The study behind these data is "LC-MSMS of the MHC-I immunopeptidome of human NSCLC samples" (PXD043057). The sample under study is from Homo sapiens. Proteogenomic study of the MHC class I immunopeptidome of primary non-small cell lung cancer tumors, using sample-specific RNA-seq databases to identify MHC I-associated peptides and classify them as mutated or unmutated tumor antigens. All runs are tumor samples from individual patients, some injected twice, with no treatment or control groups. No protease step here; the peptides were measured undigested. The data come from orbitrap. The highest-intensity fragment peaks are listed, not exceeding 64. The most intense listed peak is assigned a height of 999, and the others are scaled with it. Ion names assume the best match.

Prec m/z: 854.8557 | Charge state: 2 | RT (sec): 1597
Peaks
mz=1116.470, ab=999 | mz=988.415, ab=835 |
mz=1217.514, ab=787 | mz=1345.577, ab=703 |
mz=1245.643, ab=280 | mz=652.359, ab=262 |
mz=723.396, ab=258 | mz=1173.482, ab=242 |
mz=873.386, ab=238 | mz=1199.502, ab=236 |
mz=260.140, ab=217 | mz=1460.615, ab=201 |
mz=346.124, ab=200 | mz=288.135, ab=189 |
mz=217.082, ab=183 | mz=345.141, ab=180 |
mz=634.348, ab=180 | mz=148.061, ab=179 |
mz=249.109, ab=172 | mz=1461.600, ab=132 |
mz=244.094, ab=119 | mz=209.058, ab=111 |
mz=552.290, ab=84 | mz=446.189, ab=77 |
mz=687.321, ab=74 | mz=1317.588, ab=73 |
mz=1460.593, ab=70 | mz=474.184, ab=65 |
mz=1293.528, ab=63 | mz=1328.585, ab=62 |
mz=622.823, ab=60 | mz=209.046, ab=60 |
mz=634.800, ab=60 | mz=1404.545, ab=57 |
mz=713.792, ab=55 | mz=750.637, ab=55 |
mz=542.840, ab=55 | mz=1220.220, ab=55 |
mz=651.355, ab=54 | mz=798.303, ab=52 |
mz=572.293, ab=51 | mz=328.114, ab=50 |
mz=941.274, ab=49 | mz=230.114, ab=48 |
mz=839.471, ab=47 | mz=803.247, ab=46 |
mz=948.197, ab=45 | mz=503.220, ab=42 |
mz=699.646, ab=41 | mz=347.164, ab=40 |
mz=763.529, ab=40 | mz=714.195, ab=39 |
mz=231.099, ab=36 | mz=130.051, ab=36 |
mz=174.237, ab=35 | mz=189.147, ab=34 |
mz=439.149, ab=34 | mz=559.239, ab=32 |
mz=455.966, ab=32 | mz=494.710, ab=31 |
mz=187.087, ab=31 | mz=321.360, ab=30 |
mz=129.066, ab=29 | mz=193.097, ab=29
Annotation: [(148.061, "y1"), (249.109, "y2"), (1293.528, "y11"), (288.135, "b2"), (572.293, "b4"), (687.321, "b5"), (873.386, "b7"), (988.415, "b8"), (494.710, "b8++"), (1116.470, "b9"), (1217.514, "b10"), (1345.577, "b11"), (1460.593, "b12"), (130.051, "y1-H2O"), (231.099, "y2-H2O"), (346.124, "y3-H2O"), (474.184, "y4-H2O"), (1404.545, "y12-NH3"), (1199.502, "b10-H2O"), (260.140, "a2"), (1317.588, "a11"), (217.082, "internal-DT"), (230.114, "internal-QT"), (244.094, "internal-DQ"), (345.141, "internal-DQT"), (446.189, "internal-TQDT")]
Top candidate: TWQRDGEDQTQDTE
Match confidence: near certain
Calculated mass: 1707.6972 Da | Precursor mass error: -0.2 ppm | Intensity explained: 66% | Precursor neutral mass: 1707.697 Da | Residues the ladder does not order: T1-W2, G6-E7